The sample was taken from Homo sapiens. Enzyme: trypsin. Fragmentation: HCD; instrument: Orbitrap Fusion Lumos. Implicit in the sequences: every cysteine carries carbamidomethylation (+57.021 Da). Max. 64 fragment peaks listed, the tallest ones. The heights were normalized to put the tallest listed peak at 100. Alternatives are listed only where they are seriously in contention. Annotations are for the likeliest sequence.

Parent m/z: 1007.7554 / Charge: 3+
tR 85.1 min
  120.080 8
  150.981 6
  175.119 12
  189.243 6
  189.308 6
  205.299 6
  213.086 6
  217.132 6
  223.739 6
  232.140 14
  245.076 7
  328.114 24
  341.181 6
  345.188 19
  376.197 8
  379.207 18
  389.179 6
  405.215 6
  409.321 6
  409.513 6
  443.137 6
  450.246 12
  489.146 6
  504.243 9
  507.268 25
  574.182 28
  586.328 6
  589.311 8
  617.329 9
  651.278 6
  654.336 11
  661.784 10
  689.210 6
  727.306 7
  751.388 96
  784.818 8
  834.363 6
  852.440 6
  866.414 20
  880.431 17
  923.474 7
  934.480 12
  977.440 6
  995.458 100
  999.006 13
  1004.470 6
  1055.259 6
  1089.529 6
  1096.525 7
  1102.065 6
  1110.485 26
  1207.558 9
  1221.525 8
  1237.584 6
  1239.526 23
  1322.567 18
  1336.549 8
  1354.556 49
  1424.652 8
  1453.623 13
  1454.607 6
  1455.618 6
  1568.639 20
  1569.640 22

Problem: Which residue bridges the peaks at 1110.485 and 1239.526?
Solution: Here the gap is 129.041, a match for glutamate (E) with its residue mass of 129.043.

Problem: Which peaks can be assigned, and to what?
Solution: b9+ at 995.458, y7+ at 751.388, y12+ at 1354.556, int PDDMD at 574.182, y10+ at 1110.485, y5+ at 507.268, int DPD at 328.114, y11+ at 1239.526, b14+ 13C at 1569.640, y8+ at 866.414, b14+ at 1568.639, b3+ at 345.188, y3+ at 379.207, b12+ at 1322.567, b8+ at 880.431, y2+ at 232.140, y1+ at 175.119, y4+ at 450.246, y6+ at 654.336, b12++ at 661.784, F immonium at 120.080, y7++ at 376.197, y12-H2O+ at 1336.549, b5+ at 589.311, b14++ at 784.818, y11-H2O+ at 1221.525, int DE at 245.076, b13++ at 727.306, int DP at 213.086, int DEDE at 489.146, b9-H2O+ at 977.440, int PFSG at 389.179, int DPDD at 443.137, a8+ at 852.440, int PFSGFD at 651.278

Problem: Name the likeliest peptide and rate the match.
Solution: STRPFSGFDPDDMDVDEDEDPFGAFGR [0.99]

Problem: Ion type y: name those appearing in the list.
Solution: y1, y2, y3, y4, y5, y6, y7, y8, y10, y11 and y12.

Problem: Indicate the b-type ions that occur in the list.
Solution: b3, b5, b8, b9, b12, b13 and b14.

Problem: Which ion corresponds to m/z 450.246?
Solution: Peak at m/z 450.246, assigned y4+: the last 4 residues (AFGR), charge 1+.